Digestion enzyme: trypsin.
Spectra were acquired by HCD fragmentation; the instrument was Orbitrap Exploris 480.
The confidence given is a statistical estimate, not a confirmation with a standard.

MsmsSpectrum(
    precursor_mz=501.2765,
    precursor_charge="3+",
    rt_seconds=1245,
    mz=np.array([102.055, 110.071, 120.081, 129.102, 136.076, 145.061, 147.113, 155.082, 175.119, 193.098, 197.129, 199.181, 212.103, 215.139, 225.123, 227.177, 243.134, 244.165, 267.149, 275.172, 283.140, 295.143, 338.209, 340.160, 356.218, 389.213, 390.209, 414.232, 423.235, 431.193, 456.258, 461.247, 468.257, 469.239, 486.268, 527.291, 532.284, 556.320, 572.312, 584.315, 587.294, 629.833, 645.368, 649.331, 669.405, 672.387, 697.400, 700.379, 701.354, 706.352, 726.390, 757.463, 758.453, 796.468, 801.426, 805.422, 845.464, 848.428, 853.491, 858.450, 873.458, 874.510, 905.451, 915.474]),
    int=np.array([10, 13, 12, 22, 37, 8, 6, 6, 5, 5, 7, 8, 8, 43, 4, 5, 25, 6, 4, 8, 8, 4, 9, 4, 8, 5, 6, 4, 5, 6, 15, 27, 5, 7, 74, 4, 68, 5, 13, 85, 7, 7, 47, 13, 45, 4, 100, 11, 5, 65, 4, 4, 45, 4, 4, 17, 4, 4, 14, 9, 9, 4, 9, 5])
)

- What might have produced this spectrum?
  RIADAGLVGYPNAGK (secure, 99%)

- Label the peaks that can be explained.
  147.113 is y1, 275.172 is y3, 389.213 is y4, 486.268 is y5, 649.331 is y6, 706.352 is y7, 805.422 is y8, 456.258 is b4, 527.291 is b5, 584.315 is b6, 697.400 is b7, 796.468 is b8, 853.491 is b9, 129.102 is y1-H2O, 469.239 is y5-NH3, 556.320 is a6, 669.405 is a7, 212.103 is int PN, 283.140 is int PNA, 340.160 is int PNAG, 136.076 is immonium Y
Further peaks fit a co-eluting peptide: EILLAAQSR [z=2] - 175.119 is y1, 243.134 is b2, 356.218 is b3, 390.209 is y3, 461.247 is y4, 532.284 is y5, 645.368 is y6, 758.453 is y7